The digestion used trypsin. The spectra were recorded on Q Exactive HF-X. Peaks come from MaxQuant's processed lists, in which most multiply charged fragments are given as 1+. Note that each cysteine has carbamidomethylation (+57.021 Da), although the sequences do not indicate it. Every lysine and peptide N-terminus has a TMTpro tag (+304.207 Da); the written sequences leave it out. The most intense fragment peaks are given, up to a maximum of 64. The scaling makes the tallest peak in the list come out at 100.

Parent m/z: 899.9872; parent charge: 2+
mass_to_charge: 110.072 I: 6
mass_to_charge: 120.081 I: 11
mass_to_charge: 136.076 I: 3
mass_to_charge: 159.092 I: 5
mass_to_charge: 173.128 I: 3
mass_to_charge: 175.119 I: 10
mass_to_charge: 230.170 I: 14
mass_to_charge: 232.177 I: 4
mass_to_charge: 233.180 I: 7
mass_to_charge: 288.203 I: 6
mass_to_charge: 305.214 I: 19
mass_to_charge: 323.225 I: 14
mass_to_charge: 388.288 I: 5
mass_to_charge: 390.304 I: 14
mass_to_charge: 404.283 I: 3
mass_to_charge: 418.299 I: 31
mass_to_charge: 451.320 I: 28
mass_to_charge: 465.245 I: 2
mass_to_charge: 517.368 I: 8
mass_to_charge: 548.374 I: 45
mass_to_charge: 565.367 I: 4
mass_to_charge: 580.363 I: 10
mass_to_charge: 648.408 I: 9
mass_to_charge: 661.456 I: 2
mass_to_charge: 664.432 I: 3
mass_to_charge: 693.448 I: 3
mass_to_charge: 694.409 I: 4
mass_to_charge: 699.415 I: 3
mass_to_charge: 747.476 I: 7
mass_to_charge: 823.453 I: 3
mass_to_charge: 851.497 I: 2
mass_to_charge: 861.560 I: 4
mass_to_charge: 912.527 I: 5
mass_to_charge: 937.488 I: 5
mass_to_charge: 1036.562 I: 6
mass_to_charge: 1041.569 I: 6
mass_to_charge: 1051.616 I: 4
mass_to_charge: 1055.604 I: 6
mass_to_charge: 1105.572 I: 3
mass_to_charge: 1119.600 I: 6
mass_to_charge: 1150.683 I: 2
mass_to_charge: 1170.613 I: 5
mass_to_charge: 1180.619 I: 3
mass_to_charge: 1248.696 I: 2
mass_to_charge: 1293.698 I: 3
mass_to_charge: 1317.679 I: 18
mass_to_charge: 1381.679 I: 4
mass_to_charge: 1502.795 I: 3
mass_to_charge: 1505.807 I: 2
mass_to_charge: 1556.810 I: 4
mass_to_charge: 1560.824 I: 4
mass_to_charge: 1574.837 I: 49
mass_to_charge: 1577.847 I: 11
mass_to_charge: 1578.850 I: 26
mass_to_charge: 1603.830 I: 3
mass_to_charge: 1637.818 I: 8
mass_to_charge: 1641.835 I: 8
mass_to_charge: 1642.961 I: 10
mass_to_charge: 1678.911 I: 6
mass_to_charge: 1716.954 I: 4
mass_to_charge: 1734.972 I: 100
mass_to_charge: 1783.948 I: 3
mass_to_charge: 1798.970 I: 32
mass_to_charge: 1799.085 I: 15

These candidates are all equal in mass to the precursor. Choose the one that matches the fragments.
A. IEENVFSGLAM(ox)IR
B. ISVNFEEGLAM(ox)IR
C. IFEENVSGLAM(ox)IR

C

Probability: 99%
Assigned peaks: 175.119 = y1+ +R | 288.203 = y2+ +I | 1105.572 = y10+ | 1381.679 = y12+ +FE | 418.299 = b1+ +I | 565.367 = b2+ +F | 694.409 = b3+ +E | 823.453 = b4+ +E | 937.488 = b5+ +N | 1036.562 = b6+ +V | 1180.619 = b8+ +SG | 1293.698 = b9+ +L | 699.415 = y7-CH4SO+ | 912.527 = y9-CH4SO+ | 1041.569 = y10-CH4SO+ | 1170.613 = y11-CH4SO+ | 1317.679 = y12-CH4SO+ | 390.304 = a1+ | 1798.970 = precursor+ | 120.081 = F immonium | 305.214 = cleaved tag